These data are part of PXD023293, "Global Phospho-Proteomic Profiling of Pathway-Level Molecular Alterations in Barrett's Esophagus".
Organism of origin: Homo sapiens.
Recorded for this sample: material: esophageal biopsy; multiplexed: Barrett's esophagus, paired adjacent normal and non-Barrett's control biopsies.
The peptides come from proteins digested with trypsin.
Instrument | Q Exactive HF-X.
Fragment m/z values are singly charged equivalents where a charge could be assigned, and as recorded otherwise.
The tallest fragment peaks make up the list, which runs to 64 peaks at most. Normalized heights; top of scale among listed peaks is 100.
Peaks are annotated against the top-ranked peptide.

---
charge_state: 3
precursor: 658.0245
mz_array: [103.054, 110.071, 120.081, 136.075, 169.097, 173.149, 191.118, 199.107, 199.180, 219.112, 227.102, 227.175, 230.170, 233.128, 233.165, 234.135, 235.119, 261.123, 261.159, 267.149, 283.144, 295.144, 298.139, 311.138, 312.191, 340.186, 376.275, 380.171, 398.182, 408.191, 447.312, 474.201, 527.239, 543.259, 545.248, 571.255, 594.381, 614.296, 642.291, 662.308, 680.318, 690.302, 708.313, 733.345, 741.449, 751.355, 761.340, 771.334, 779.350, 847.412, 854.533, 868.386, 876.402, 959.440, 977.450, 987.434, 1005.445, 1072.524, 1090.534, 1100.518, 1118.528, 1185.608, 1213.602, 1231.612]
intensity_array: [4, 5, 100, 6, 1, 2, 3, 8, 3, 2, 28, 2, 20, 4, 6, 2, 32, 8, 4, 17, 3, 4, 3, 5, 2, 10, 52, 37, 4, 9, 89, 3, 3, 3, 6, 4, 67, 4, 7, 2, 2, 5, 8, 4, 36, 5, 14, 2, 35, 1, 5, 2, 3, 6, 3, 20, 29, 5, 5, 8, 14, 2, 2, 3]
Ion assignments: 376.275 [y1] | 447.312 [y2] | 594.381 [y3] | 741.449 [y4] | 854.533 [y5] | 235.119 [b2] | 398.182 [b3] | 545.248 [b4] | 708.313 [b5] | 779.350 [b6] | 876.402 [b7] | 1005.445 [b8] | 1118.528 [b9] | 1231.612 [b10] | 380.171 [b3-H2O] | 527.239 [b4-H2O] | 690.302 [b5-H2O] | 761.340 [b6-H2O] | 987.434 [b8-H2O] | 1100.518 [b9-H2O] | 1213.602 [b10-H2O] | 680.318 [a5] | 751.355 [a6] | 977.450 [a8] | 1090.534 [a9] | 169.097 [int(AP)] | 191.118 [int(FA-CO)] | 199.107 [int(PE-CO)] | 199.180 [int(LL-CO)] | 219.112 [int(FA)] | 227.102 [int(PE)] | 227.175 [int(LL)] | 233.128 [int(PY-CO)] | 233.165 [int(LF-CO)] | 261.123 [int(PY)] | 261.159 [int(LF)] | 267.149 [int(FF-CO)] | 283.144 [int(YF-CO)] | 295.144 [int(FF)] | 298.139 [int(APE)] | 311.138 [int(YF)] | 340.186 [int(PEL)] | 408.191 [int(PYF)] | 474.201 [int(YFY)] | 571.255 [int(PYFY)] | 642.291 [int(PYFYA)] | 110.071 [imm H] | 120.081 [imm F] | 136.075 [imm Y] | 230.170 [whole tag]
Peptide: HPYFYAPELLFFAK(+229.16) [0.99]
PTMs: a TMT 6/10/11-plex tag on K14
Calculated mass: 1971.0497 Da
Bond coverage: 12 of 13
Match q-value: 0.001
Precursor neutral mass: 1971.052 Da
Order not shown by the fragments: H1-P2